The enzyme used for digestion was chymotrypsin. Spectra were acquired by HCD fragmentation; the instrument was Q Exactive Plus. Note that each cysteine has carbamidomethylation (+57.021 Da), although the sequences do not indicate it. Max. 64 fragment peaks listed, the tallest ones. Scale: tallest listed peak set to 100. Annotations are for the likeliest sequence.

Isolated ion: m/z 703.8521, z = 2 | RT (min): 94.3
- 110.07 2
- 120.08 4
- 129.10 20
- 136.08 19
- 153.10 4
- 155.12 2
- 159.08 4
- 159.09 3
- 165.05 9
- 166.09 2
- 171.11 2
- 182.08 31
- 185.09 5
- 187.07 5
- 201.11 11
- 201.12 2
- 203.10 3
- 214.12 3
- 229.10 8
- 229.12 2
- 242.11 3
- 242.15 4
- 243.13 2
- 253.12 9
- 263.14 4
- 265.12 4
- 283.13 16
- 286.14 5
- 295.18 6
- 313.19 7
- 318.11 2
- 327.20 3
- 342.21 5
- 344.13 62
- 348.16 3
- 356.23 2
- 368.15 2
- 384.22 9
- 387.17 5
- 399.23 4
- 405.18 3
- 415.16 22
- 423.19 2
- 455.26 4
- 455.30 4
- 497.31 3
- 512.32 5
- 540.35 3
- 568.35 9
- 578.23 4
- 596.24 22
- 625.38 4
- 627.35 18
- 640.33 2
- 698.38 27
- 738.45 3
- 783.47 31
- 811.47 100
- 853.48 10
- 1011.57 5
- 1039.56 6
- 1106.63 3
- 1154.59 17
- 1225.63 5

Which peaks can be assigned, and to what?
- Imm-Y, 136.08
- int DA-CO, 159.08
- y1+, 182.08
- int DA, 187.07
- int PM-CO, 201.11
- int LD-CO, 201.12
- int PM, 229.10
- int LD, 229.12
- int EL, 243.13
- y2+, 253.12
- int MDA, 318.11
- int PMD, 344.13
- y3+, 368.15
- int PMDA, 415.16
- b4+, 512.32
- y5-H2O+, 578.23
- y5+, 596.24
- b5+, 627.35
- b6+, 698.38
- a7+, 783.47
- b7+, 811.47
- a9+, 1011.57
- b9+, 1039.56
- b10+, 1154.59
- b11+, 1225.63

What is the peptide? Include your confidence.
- RELLDALPMDAY 99%